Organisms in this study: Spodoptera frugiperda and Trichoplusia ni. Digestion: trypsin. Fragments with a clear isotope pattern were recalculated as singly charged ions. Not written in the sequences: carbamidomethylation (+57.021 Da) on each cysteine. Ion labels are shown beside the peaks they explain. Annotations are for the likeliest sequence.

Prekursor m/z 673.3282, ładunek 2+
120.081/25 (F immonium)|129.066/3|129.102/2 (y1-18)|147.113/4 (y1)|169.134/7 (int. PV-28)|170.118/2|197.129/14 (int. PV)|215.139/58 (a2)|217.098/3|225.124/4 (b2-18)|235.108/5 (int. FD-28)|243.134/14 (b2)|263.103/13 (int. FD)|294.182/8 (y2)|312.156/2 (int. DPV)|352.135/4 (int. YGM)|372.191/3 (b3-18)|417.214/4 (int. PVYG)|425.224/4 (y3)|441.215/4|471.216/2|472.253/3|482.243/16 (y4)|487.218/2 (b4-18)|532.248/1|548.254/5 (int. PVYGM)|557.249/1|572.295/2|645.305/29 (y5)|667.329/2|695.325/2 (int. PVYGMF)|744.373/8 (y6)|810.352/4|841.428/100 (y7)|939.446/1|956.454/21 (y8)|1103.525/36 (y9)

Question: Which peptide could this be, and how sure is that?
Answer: EIFDPVYGMFK
Match confidence: 0.99
Lower-ranked matches: n/a

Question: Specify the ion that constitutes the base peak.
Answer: Peak m/z 841.428 -> y7: the last 7 residues (PVYGMFK), charge 1+.